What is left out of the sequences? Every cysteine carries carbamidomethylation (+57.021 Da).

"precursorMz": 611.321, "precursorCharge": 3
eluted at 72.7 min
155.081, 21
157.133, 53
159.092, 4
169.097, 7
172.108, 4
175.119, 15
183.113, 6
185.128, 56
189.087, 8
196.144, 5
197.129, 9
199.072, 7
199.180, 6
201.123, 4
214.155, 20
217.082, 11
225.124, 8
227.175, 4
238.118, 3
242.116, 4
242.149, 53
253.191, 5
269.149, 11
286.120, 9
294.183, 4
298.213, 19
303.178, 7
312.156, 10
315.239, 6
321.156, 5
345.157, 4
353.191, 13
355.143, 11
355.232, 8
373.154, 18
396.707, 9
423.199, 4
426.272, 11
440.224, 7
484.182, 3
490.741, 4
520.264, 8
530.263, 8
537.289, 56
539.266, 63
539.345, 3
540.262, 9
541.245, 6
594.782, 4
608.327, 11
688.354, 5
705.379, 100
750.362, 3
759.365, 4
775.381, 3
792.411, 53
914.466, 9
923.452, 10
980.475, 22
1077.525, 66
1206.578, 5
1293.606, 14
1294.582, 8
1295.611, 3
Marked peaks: int(PG) (155.081), a(2) (157.133), int(PA) (169.097), y(1) (175.119), int(IS-H2O) (183.113), b(2) (185.128), int(SE-CO) (189.087), int(SE-H2O) (199.072), int(LL-CO) (199.180), int(IS) (201.123), int(LQ-CO) (214.155), int(SE) (217.082), int(LL) (227.175), int(LQ) (242.149), y(4)²⁺ (269.149), int(PGM) (286.120), b(3) (298.213), y(2) (303.178), y(6)²⁺ (353.191), int(LLQ) (355.232), int(PGMS) (373.154), y(7)²⁺ (396.707), b(4) (426.272), y(9)²⁺ (490.741), y(4)-NH3 (520.264), y(10)-H2O²⁺ (530.263), y(4) (537.289), y(10)²⁺ (539.266), int(PGMSPA) (541.245), y(11)-H2O²⁺ (594.782), y(5) (608.327), y(6)-NH3 (688.354), y(6) (705.379), y(14)-NH3²⁺ (759.365), y(7)-NH3 (775.381), y(7) (792.411), y(8) (923.452), y(9) (980.475), y(10) (1077.525), y(11) (1206.578), y(12) (1293.606)
Candidate: ALLQISEPGMSPAPHQR
Confidence in the match: 99%
Bond coverage: 14 of 16
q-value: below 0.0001
Protein match: Chaperone protein HscA homolog (hscA, Q1LPL1)
Protein positions: 2-18
Order not shown by the fragments: A1-L2, P14-H15

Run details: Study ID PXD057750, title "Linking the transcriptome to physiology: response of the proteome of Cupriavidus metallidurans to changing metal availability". Taxon: Cupriavidus metallidurans CH34. Sample conditions: medium: Tris-buffered mineral salt medium with sodium gluconate. Cleavage enzyme: trypsin. The measurements used Orbitrap Exploris 480 as the mass spectrometer and HCD for fragmentation.